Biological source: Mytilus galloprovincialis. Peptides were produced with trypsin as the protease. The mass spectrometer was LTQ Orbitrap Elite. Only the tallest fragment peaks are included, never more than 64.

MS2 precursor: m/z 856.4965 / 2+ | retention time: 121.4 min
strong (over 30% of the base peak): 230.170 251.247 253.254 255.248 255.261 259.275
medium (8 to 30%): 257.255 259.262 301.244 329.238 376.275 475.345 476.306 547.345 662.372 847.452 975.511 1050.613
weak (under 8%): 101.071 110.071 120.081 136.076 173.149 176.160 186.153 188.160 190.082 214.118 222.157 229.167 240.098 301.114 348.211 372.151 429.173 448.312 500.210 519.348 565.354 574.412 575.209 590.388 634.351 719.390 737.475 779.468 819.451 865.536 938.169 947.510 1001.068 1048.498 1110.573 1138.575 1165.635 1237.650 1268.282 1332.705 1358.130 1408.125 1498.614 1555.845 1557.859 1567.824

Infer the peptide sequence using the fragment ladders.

With a charge of 2+, the precursor at m/z 856.4965 amounts to 1710.978 Da as a neutral molecule.

y ladder as read from the C-terminus, with water plus a proton (19.018) as the base:
y1 376.275: +357.257 = K(+229.16)
y2 475.345: +99.070 = V
y3 574.412: +99.067 = V
y4 737.475: +163.063 = Y
y5 865.536: +128.061 = Q
y7 1050.613: +185.077 = perhaps A + N, or G + Q (order unknown)
y8 1165.635: +115.022 = possibly D
From the last y ion up to MH+: 546.35 = an open gap

The b-ion series, read from the N-terminus, with a start of 1.007 (one proton):
b1 329.238: +328.231 = V with the terminal +229.16
b2 476.306: +147.068 = F
b3 547.345: +71.039 = A
b4 662.372: +115.027 = possibly D
b5 719.390: +57.018 = G
b6 847.452: +128.062 = Q
b7 975.511: +128.059 = Q
b8 1138.575: +163.064 = Y
b9 1237.650: +99.075 = V
Last b ion to whole peptide (MH+, less water): 456.33 = perhaps K(+229.16) + V (order unknown)

The steps fix (tmt)-VFA[gap 115.027]GQQYVVK(tmt), where a mass stands for residues that they leave open.

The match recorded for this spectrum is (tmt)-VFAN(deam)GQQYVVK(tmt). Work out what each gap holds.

The gap of 115.027 is N(deam), calculated 115.027.
Whole peptide: calculated 1710.971 Da, measured 1710.978.

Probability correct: 99%
Ion assignments:
230.170	whole tag
329.238	b1
662.372	b4
301.244	a1
476.306	b2
376.275	y1
975.511	b7
475.345	y2
547.345	b3
847.452	b6
1050.613	y7
1138.575	b8
574.412	y3
301.114	internal-N(deam)GQ
136.076	Y immonium
819.451	a6
1110.573	a8
719.390	b5
429.173	internal-N(deam)GQQ
448.312	a2
947.510	a7
737.475	y4
120.081	F immonium
865.536	y5
1237.650	b9
1165.635	y8
519.348	a3
101.071	Q immonium
372.151	internal-AN(deam)GQ